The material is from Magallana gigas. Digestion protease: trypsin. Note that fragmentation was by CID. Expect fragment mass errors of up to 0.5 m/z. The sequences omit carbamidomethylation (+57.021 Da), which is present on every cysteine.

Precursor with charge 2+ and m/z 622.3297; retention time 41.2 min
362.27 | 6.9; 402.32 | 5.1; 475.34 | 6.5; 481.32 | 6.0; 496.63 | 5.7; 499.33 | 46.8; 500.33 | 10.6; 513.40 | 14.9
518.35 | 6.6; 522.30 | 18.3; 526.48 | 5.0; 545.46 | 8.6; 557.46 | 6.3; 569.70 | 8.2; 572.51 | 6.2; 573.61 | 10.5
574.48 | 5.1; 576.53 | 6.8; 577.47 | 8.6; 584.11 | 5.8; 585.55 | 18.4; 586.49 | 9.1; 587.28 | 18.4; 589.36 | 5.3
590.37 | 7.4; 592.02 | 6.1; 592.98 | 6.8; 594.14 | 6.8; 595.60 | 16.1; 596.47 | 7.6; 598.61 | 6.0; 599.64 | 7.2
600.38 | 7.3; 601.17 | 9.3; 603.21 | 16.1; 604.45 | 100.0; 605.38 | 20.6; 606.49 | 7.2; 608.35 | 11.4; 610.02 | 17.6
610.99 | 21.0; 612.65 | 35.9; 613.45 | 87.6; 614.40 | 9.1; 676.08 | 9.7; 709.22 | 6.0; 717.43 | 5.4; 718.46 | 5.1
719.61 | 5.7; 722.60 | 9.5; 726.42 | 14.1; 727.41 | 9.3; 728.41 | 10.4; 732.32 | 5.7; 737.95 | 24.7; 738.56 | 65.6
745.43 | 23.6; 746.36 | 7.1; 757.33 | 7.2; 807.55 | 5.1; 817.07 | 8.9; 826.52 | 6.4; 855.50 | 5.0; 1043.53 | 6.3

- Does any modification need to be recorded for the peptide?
  No.

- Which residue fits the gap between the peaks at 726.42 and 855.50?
  The gap amounts to 129.08; the matching residue is glutamate (E) at residue mass 129.04.

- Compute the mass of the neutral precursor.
  First m/z − 1.00728, then × 2: 1242.645 Da.

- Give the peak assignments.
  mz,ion
402.32,y4
481.32,y5-H2O
499.33,y5
518.35,b5
522.30,y10^2
717.43,a7
726.42,y7
728.41,b7-NH3
745.43,b7
746.36,b7 iso1
855.50,y8
1043.53,y10

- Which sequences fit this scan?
  #1 VTTSELNPPGTK: 0.99